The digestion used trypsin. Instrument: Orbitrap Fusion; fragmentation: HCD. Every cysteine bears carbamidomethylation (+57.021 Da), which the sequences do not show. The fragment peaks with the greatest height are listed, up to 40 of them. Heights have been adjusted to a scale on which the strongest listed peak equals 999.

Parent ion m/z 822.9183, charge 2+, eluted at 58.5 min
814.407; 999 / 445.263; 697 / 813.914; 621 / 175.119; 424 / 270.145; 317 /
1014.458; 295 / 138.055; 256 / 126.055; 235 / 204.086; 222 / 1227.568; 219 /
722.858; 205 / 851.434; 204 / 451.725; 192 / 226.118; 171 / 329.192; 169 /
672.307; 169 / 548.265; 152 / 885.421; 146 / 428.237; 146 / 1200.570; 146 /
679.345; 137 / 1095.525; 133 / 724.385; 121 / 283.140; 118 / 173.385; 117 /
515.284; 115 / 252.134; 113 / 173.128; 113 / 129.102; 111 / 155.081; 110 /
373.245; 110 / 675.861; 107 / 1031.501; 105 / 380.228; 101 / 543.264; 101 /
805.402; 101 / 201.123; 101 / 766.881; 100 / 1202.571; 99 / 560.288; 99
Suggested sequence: LSSINVENVES(fo)NRR, probable, 90%
PTMs: formylation on S11
Elemental formula: C66H113N23O26
Monoisotopic mass: 1643.8227 Da
Error: -0.4 ppm
Matched intensity: 64%
Cleavages seen: 7 of 13
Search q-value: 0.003
Neutral mass: 1643.822 Da
Peak identities: 814.407 prec-NH3 2+; 445.263 y(3); 813.914 prec-H2O 2+; 175.119 y(1); 270.145 b(3)-H2O; 1014.458 y(8)-NH3; 1227.568 y(10)-NH3; 722.858 y(12) 2+; 451.725 y(7) 2+; 672.307 y(5)-NH3; 885.421 y(7)-NH3; 428.237 y(3)-NH3; 1200.570 b(11); 679.345 y(11) 2+; 515.284 b(5); 173.128 a(2); 543.264 y(4)-NH3; 201.123 b(2); 560.288 y(4)